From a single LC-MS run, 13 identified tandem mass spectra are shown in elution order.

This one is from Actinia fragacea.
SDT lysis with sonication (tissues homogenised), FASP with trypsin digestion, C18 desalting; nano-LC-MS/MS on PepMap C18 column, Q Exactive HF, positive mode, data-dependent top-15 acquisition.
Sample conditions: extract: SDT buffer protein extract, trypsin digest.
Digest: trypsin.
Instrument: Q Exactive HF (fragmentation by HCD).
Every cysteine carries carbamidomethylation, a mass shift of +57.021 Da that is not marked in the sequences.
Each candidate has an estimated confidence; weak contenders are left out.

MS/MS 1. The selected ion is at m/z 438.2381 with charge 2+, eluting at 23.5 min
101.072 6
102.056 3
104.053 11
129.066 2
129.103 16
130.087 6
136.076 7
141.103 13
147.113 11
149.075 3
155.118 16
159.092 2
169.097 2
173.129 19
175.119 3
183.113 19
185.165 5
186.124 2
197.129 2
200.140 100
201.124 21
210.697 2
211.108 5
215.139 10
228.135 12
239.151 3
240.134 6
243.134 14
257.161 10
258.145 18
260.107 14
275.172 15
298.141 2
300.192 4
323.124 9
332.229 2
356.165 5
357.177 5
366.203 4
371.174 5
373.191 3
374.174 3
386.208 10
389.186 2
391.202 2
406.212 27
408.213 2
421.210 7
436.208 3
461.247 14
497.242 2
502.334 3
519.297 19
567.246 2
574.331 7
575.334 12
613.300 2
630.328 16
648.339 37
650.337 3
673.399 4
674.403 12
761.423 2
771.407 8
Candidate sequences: {"NIEIMQK": 0.99}
Intensity explained: 60%
Protein match: Tropomyosin-2-like (LOC116295717, A0A6P8I3W1)
Explained peaks: 147.113 -> y(1) +K | 275.172 -> y(2) +Q | 406.212 -> y(3) +M | 519.297 -> y(4) +I | 648.339 -> y(5) +E | 761.423 -> y(6) +I | 228.135 -> b(2) +NI | 357.177 -> b(3) +E | 129.103 -> y(1)-18 | 130.087 -> y(1)-17 | 257.161 -> y(2)-18 | 258.145 -> y(2)-17 | 389.186 -> y(3)-17 | 630.328 -> y(5)-18 | 211.108 -> b(2)-17 | 200.140 -> a(2) | 215.139 -> internal-IE-28 | 243.134 -> internal-IE | 260.107 -> internal-MQ | 356.165 -> internal-EIM-18 | 373.191 -> internal-IMQ | 374.174 -> internal-EIM | 101.072 -> Q immonium | 102.056 -> E immonium | 104.053 -> M immonium

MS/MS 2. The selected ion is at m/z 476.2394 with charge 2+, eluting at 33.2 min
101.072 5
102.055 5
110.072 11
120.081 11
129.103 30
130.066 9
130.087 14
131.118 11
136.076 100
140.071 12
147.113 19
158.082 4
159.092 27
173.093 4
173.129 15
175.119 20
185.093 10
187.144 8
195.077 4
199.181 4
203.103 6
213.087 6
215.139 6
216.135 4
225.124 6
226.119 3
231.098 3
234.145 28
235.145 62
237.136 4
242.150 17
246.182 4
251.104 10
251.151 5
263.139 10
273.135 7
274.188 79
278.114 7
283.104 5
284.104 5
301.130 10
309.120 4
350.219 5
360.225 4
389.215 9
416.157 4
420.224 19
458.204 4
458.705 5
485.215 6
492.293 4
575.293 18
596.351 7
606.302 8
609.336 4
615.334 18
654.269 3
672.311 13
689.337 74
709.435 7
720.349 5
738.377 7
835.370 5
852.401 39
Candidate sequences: {"VYNWDVR": 0.99}
Intensity explained: 55%
Protein match: Prefoldin subunit 3 (LOC116286305, A0A6P8H7D5)
Explained peaks: 175.119 -> y(1) +R | 274.188 -> y(2) +V | 389.215 -> y(3) +D | 575.293 -> y(4) +W | 689.337 -> y(5) +N | 852.401 -> y(6) +Y | 263.139 -> b(2) +VY | 672.311 -> y(5)-17 | 835.370 -> y(6)-17 | 235.145 -> a(2) | 273.135 -> internal-NW-28 | 278.114 -> internal-YN | 301.130 -> internal-NW | 416.157 -> internal-NWD | 136.076 -> Y immonium | 159.092 -> W immonium

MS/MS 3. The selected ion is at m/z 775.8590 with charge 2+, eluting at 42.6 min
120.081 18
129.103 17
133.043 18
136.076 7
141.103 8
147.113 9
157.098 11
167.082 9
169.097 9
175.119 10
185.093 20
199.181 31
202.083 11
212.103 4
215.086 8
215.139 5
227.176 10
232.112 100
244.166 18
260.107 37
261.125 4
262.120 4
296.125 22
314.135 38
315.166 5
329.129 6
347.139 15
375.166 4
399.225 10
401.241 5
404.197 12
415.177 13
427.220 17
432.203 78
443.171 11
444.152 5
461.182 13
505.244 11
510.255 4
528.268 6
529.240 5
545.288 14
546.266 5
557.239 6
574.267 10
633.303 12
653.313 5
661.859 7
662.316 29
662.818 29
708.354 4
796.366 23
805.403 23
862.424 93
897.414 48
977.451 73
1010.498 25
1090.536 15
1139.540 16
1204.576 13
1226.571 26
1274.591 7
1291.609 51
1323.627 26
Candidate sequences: {"CVSNIDGPYLPCR": 0.99}
Intensity explained: 53%
Protein match: Uncharacterized protein LOC116302509 (LOC116302509, A0A6P8IL43)
Explained peaks: 175.119 -> y(1) +R | 432.203 -> y(3) +PC | 545.288 -> y(4) +L | 708.354 -> y(5) +Y | 805.403 -> y(6) +P | 862.424 -> y(7) +G | 977.451 -> y(8) +D | 1090.536 -> y(9) +I | 1204.576 -> y(10) +N | 1291.609 -> y(11) +S | 260.107 -> b(2) +CV | 347.139 -> b(3) +S | 461.182 -> b(4) +N | 574.267 -> b(5) +I | 415.177 -> y(3)-17 | 1274.591 -> y(11)-17 | 329.129 -> b(3)-18 | 443.171 -> b(4)-18 | 444.152 -> b(4)-17 | 557.239 -> b(5)-17 | 133.043 -> a(1) | 232.112 -> a(2) | 202.083 -> internal-SN | 261.125 -> internal-PY | 315.166 -> internal-SNI | 136.076 -> Y immonium

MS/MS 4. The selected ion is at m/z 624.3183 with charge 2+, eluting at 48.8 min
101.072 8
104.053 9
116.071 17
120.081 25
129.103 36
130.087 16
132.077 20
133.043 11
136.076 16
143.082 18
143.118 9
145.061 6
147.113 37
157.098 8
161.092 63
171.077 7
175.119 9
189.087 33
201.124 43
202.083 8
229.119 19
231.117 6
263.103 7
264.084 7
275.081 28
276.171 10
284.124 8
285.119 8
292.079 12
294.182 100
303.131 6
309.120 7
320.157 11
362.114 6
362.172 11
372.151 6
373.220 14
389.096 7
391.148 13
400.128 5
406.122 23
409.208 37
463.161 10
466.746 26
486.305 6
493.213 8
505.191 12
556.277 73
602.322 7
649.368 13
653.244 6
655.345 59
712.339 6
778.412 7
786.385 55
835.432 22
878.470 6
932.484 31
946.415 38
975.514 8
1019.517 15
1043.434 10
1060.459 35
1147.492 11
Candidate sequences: {"DISPGEYLPTR": 0.99}
Intensity explained: 19%
Explained peaks: 175.119 -> y(1) +R | 373.220 -> y(3) +PT | 486.305 -> y(4) +L | 649.368 -> y(5) +Y | 778.412 -> y(6) +E | 835.432 -> y(7) +G | 932.484 -> y(8) +P | 466.746 -> y(8)(2+) | 1019.517 -> y(9) +S | 229.119 -> b(2) +DI | 201.124 -> a(2) | 284.124 -> internal-PGE | 136.076 -> Y immonium

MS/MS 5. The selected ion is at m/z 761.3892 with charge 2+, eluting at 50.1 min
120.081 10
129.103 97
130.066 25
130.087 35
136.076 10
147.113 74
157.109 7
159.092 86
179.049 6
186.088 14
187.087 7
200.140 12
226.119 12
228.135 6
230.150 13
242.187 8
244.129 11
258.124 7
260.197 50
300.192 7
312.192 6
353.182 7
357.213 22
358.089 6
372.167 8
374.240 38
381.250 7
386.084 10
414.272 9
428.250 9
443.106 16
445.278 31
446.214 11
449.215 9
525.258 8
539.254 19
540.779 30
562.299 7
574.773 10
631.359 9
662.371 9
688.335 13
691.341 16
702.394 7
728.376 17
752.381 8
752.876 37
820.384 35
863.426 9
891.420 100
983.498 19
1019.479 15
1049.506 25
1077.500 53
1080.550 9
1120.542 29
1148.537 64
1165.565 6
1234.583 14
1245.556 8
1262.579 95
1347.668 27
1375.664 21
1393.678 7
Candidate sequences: {"RYELEEAWANLK": 0.99}
Intensity explained: 80%
Protein match: Spectrin alpha chain, non-erythrocytic 1-like (LOC116308157, A0A6P8J9G7)
Explained peaks: 147.113 -> y(1) +K | 260.197 -> y(2) +L | 374.240 -> y(3) +N | 445.278 -> y(4) +A | 631.359 -> y(5) +W | 702.394 -> y(6) +A | 449.215 -> b(3) +RYE | 562.299 -> b(4) +L | 691.341 -> b(5) +E | 820.384 -> b(6) +E | 891.420 -> b(7) +A | 446.214 -> b(7)(2+) | 1077.500 -> b(8) +W | 539.254 -> b(8)(2+) | 1148.537 -> b(9) +A | 574.773 -> b(9)(2+) | 1262.579 -> b(10) +N | 1375.664 -> b(11) +L | 688.335 -> b(11)(2+) | 129.103 -> y(1)-18 | 130.087 -> y(1)-17 | 242.187 -> y(2)-18 | 357.213 -> y(3)-17 | 428.250 -> y(4)-17 | 1347.668 -> y(11)-18 | 1245.556 -> b(10)-17 | 863.426 -> a(7) | 1049.506 -> a(8) | 1120.542 -> a(9) | 1234.583 -> a(10) | 752.381 -> parent-18(2+) | 752.876 -> parent-17(2+) | 186.088 -> internal-AN | 200.140 -> internal-NL-28 | 228.135 -> internal-NL | 258.124 -> internal-AW | 372.167 -> internal-WAN | 136.076 -> Y immonium | 159.092 -> W immonium

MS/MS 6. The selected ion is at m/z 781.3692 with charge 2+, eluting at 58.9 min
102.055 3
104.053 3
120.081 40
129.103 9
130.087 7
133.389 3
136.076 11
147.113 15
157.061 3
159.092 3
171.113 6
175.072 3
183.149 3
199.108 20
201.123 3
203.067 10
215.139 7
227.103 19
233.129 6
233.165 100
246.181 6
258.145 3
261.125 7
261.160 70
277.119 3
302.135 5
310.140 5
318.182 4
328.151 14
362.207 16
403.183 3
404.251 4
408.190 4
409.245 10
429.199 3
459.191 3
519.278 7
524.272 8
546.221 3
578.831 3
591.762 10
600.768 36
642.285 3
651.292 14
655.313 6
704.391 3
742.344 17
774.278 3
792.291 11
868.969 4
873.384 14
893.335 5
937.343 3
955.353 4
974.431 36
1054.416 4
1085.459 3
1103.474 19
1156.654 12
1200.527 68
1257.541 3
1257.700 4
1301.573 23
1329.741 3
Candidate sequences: {"FITPETMSMDYVK": 0.99}
Intensity explained: 82%
Explained peaks: 147.113 -> y(1) +K | 246.181 -> y(2) +V | 409.245 -> y(3) +Y | 524.272 -> y(4) +D | 655.313 -> y(5) +M | 742.344 -> y(6) +S | 873.384 -> y(7) +M | 974.431 -> y(8) +T | 1103.474 -> y(9) +E | 1200.527 -> y(10) +P | 600.768 -> y(10)(2+) | 1301.573 -> y(11) +T | 651.292 -> y(11)(2+) | 261.160 -> b(2) +FI | 362.207 -> b(3) +T | 129.103 -> y(1)-18 | 130.087 -> y(1)-17 | 1085.459 -> y(9)-18 | 591.762 -> y(10)-18(2+) | 642.285 -> y(11)-18(2+) | 233.165 -> a(2) | 171.113 -> internal-TP-28 | 199.108 -> internal-TP | 215.139 -> internal-IT | 227.103 -> internal-PE | 310.140 -> internal-TPE-18 | 328.151 -> internal-TPE | 429.199 -> internal-TPET | 459.191 -> internal-PETM | 546.221 -> internal-PETMS | 102.055 -> E immonium | 104.053 -> M immonium | 120.081 -> F immonium | 136.076 -> Y immonium

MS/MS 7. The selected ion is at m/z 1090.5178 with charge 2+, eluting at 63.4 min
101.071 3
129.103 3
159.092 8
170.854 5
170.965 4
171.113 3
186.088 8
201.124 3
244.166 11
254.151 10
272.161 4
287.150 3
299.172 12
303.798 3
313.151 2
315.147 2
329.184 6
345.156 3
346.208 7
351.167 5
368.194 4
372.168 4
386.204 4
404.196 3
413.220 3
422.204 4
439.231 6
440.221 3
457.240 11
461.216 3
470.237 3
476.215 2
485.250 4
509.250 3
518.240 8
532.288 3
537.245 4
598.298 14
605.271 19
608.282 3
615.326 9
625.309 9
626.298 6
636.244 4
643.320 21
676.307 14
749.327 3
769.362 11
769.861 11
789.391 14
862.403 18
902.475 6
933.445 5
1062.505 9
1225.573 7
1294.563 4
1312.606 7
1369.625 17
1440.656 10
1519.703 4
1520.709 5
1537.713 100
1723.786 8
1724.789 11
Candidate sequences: {"ASLGQWPAGSYCILASGGCPK": 0.99}
Intensity explained: 85%
Protein match: Uncharacterized protein LOC116288220 isoform X1 (LOC116288220, A0A6P8H5V5)
Explained peaks: 244.166 -> y(2) +PK | 404.196 -> y(3) +C | 461.216 -> y(4) +G | 518.240 -> y(5) +G | 605.271 -> y(6) +S | 676.307 -> y(7) +A | 789.391 -> y(8) +L | 902.475 -> y(9) +I | 1062.505 -> y(10) +C | 1225.573 -> y(11) +Y | 1312.606 -> y(12) +S | 1369.625 -> y(13) +G | 1440.656 -> y(14) +A | 1537.713 -> y(15) +P | 769.362 -> y(15)(2+) | 1723.786 -> y(16) +W | 862.403 -> y(16)(2+) | 272.161 -> b(3) +ASL | 329.184 -> b(4) +G | 457.240 -> b(5) +Q | 643.320 -> b(6) +W | 129.103 -> y(1)-18 | 1519.703 -> y(15)-18 | 254.151 -> b(3)-18 | 439.231 -> b(5)-18 | 440.221 -> b(5)-17 | 625.309 -> b(6)-18 | 626.298 -> b(6)-17 | 615.326 -> a(6) | 171.113 -> internal-LG | 186.088 -> internal-GQ | 201.124 -> internal-SL | 287.150 -> internal-QW-28 | 299.172 -> internal-LGQ | 313.151 -> internal-PAGS | 315.147 -> internal-QW | 372.168 -> internal-GQW | 386.204 -> internal-SLGQ | 476.215 -> internal-PAGSY | 485.250 -> internal-LGQW | 636.244 -> internal-PAGSYC | 101.071 -> Q immonium | 159.092 -> W immonium | 769.861 -> y(15)(2+)+i | 1520.709 -> y(15)-18+i | 1724.789 -> y(16)+i

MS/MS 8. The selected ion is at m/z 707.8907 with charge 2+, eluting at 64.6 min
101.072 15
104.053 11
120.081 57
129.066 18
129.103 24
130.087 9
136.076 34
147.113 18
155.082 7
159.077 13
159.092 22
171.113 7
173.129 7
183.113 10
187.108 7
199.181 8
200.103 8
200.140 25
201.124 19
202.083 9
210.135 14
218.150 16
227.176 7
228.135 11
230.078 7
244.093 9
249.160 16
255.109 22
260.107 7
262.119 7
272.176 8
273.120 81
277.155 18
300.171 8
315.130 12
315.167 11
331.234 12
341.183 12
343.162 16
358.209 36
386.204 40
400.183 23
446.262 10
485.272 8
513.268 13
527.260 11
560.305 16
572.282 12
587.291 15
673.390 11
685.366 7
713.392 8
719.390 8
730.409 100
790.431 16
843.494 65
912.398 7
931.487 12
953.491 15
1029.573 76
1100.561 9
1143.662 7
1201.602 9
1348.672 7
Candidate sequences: {"ASNIWLGLNDIAK": 0.99}
Intensity explained: 63%
Protein match: Uncharacterized protein LOC116296722 (LOC116296722, A0A6P8HZ03)
Explained peaks: 147.113 -> y(1) +K | 218.150 -> y(2) +A | 331.234 -> y(3) +I | 446.262 -> y(4) +D | 560.305 -> y(5) +N | 673.390 -> y(6) +L | 730.409 -> y(7) +G | 843.494 -> y(8) +L | 1029.573 -> y(9) +W | 159.077 -> b(2) +AS | 273.120 -> b(3) +N | 386.204 -> b(4) +I | 572.282 -> b(5) +W | 685.366 -> b(6) +L | 129.103 -> y(1)-18 | 130.087 -> y(1)-17 | 200.140 -> y(2)-18 | 201.124 -> y(2)-17 | 255.109 -> b(3)-18 | 358.209 -> a(4) | 171.113 -> internal-LG | 202.083 -> internal-SN | 228.135 -> internal-NI | 230.078 -> internal-ND | 272.176 -> internal-IW-28 | 300.171 -> internal-IW | 315.167 -> internal-SNI | 343.162 -> internal-LND | 400.183 -> internal-GLND | 159.092 -> W immonium

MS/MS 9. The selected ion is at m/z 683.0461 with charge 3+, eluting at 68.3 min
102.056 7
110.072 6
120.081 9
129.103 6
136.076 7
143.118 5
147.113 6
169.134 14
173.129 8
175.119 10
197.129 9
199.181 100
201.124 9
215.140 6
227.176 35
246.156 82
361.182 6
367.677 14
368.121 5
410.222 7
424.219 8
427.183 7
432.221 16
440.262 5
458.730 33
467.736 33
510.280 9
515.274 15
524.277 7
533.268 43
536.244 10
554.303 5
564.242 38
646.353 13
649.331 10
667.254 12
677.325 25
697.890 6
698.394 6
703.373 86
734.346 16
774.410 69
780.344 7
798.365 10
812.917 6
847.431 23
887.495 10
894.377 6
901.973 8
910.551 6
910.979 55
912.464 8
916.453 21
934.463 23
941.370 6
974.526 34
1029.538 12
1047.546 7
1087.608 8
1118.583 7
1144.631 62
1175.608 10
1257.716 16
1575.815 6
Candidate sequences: {"ILPVDDHIGISIAGLTADAR": 0.99}
Intensity explained: 68%
Protein match: Proteasome subunit alpha type (LOC116300557, A0A6P8ICJ1)
Explained peaks: 175.119 -> y(1) +R | 246.156 -> y(2) +A | 361.182 -> y(3) +D | 432.221 -> y(4) +A | 533.268 -> y(5) +T | 646.353 -> y(6) +L | 703.373 -> y(7) +G | 774.410 -> y(8) +A | 887.495 -> y(9) +I | 974.526 -> y(10) +S | 1087.608 -> y(11) +I | 1144.631 -> y(12) +G | 1257.716 -> y(13) +I | 697.890 -> y(14)(2+) +H | 812.917 -> y(16)(2+) +DD | 910.979 -> y(18)(2+) +PV | 227.176 -> b(2) +IL | 901.973 -> y(18)-18(2+) | 199.181 -> a(2) | 169.134 -> internal-PV-28 | 173.129 -> internal-IS-28 | 197.129 -> internal-PV | 201.124 -> internal-IS | 215.140 -> internal-LT | 368.121 -> internal-DDH | 427.183 -> internal-PVDD | 564.242 -> internal-PVDDH | 677.325 -> internal-PVDDHI | 110.072 -> H immonium | 698.394 -> y(14)(2+)+i

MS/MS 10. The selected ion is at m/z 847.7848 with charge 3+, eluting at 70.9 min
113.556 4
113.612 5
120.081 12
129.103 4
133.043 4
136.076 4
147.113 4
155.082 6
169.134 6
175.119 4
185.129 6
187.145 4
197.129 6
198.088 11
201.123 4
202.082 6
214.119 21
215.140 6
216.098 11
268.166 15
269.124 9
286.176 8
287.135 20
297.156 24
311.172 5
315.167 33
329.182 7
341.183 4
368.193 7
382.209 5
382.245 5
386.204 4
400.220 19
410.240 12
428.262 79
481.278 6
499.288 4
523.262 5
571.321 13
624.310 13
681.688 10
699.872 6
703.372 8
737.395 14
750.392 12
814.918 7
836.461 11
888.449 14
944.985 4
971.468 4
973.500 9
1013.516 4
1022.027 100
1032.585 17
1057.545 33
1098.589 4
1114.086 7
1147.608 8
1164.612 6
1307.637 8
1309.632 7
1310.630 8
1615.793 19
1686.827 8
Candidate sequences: {"VNTIAPGLFETPMFVAGRPDPVGR": 0.90}
Intensity explained: 67%
Protein match: 3-hydroxyacyl-CoA dehydrogenase type-2 (LOC116304315, A0A6P8IUN6)
Explained peaks: 175.119 -> y(1) +R | 428.262 -> y(4) +PVG | 699.872 -> y(13)(2+) | 750.392 -> y(14)(2+) +T | 814.918 -> y(15)(2+) +E | 888.449 -> y(16)(2+) +F | 944.985 -> y(17)(2+) +L | 973.500 -> y(18)(2+) +G | 1022.027 -> y(19)(2+) +P | 1114.086 -> y(21)(2+) +IA | 1164.612 -> y(22)(2+) +T | 214.119 -> b(2) +VN | 315.167 -> b(3) +T | 499.288 -> b(5) +IA | 1057.545 -> b(20)(2+) | 1013.516 -> y(19)-17(2+) | 297.156 -> b(3)-18 | 410.240 -> b(4)-18 | 481.278 -> b(5)-18 | 155.082 -> internal-PG | 169.134 -> internal-PV-28 | 185.129 -> internal-IA | 187.145 -> internal-TI-28 | 197.129 -> internal-PV | 198.088 -> internal-NT-18 | 215.140 -> internal-TI | 216.098 -> internal-NT | 268.166 -> internal-PGL | 286.176 -> internal-TIA | 311.172 -> internal-NTI-18 | 329.182 -> internal-NTI | 400.220 -> internal-NTIA | 120.081 -> F immonium

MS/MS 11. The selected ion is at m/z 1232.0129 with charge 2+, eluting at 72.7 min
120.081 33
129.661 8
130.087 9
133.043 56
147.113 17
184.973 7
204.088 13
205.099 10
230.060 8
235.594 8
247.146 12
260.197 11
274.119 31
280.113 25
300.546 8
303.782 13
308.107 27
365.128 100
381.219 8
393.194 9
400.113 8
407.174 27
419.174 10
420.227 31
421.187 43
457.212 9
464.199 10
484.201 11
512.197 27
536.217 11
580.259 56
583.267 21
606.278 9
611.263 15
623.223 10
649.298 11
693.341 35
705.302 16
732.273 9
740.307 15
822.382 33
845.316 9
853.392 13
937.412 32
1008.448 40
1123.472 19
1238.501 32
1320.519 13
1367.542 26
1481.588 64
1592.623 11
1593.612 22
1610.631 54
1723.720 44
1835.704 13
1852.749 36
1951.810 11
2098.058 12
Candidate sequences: {"GFCFVELENEDDADELCCIK": 0.99}
Intensity explained: 77%
Protein match: Glycine-rich RNA-binding protein 10-like (LOC116292892, A0A6P8HU01)
Explained peaks: 147.113 -> y(1) +K | 260.197 -> y(2) +I | 420.227 -> y(3) +C | 580.259 -> y(4) +C | 693.341 -> y(5) +L | 822.382 -> y(6) +E | 937.412 -> y(7) +D | 1008.448 -> y(8) +A | 1123.472 -> y(9) +D | 1238.501 -> y(10) +D | 1367.542 -> y(11) +E | 1481.588 -> y(12) +N | 1610.631 -> y(13) +E | 1723.720 -> y(14) +L | 1852.749 -> y(15) +E | 1951.810 -> y(16) +V | 205.099 -> b(2) +GF | 365.128 -> b(3) +C | 512.197 -> b(4) +F | 611.263 -> b(5) +V | 740.307 -> b(6) +E | 853.392 -> b(7) +L | 130.087 -> y(1)-17 | 1592.623 -> y(13)-18 | 1593.612 -> y(13)-17 | 484.201 -> a(4) | 583.267 -> a(5) | 247.146 -> internal-FV | 280.113 -> internal-FC-28 | 308.107 -> internal-FC | 407.174 -> internal-CFV | 536.217 -> internal-CFVE | 120.081 -> F immonium | 133.043 -> C(cam) immonium

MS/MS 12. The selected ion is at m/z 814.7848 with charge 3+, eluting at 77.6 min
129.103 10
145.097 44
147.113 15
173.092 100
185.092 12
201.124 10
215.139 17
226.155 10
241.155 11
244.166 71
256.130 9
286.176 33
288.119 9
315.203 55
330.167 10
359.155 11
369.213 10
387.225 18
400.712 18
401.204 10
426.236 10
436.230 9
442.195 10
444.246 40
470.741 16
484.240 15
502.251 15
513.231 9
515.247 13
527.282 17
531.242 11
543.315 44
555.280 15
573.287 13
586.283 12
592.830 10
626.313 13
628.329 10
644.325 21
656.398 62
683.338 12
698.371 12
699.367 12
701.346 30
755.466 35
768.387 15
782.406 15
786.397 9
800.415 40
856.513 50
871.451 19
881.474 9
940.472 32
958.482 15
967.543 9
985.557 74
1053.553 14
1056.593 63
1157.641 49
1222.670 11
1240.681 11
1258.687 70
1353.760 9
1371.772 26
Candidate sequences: {"TAITDAAGVASLLTTAETVIVEAPK": 0.99}
Intensity explained: 84%
Protein match: 60 kDa heat shock protein, mitochondrial-like (LOC116296731, A0A6P8HZE9)
Explained peaks: 147.113 -> y(1) +K | 244.166 -> y(2) +P | 315.203 -> y(3) +A | 444.246 -> y(4) +E | 543.315 -> y(5) +V | 656.398 -> y(6) +I | 755.466 -> y(7) +V | 856.513 -> y(8) +T | 985.557 -> y(9) +E | 1056.593 -> y(10) +A | 1157.641 -> y(11) +T | 1258.687 -> y(12) +T | 1371.772 -> y(13) +L | 173.092 -> b(2) +TA | 286.176 -> b(3) +I | 387.225 -> b(4) +T | 502.251 -> b(5) +D | 573.287 -> b(6) +A | 644.325 -> b(7) +A | 701.346 -> b(8) +G | 800.415 -> b(9) +V | 871.451 -> b(10) +A | 958.482 -> b(11) +S | 129.103 -> y(1)-18 | 226.155 -> y(2)-18 | 426.236 -> y(4)-18 | 967.543 -> y(9)-18 | 1240.681 -> y(12)-18 | 1353.760 -> y(13)-18 | 369.213 -> b(4)-18 | 484.240 -> b(5)-18 | 555.280 -> b(6)-18 | 626.313 -> b(7)-18 | 683.338 -> b(8)-18 | 782.406 -> b(9)-18 | 940.472 -> b(11)-18 | 1053.553 -> b(12)-18 | 145.097 -> a(2) | 201.124 -> internal-SL | 215.139 -> internal-IT | 288.119 -> internal-TDA | 330.167 -> internal-ITD | 359.155 -> internal-TDAA | 401.204 -> internal-AITD

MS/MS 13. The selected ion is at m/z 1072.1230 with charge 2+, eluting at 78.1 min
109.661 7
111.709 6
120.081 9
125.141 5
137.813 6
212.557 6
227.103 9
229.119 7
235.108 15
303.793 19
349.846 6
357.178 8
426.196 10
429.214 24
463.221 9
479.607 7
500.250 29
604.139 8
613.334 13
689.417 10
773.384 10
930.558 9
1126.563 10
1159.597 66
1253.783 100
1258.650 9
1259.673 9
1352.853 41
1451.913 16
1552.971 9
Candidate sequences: {"AYLDQTVVPILLQGLATLSK": 0.90}
Intensity explained: 48%
Protein match: Protein dpy-30 homolog (LOC116301309, A0A6P8II37)
Explained peaks: 689.417 -> y(7) | 930.558 -> y(9) +LQ | 1253.783 -> y(12) +PIL | 1352.853 -> y(13) +V | 1451.913 -> y(14) +V | 1552.971 -> y(15) +T | 235.108 -> b(2) +AY | 463.221 -> b(4) +LD | 773.384 -> b(7)-18 | 229.119 -> internal-LD | 357.178 -> internal-LDQ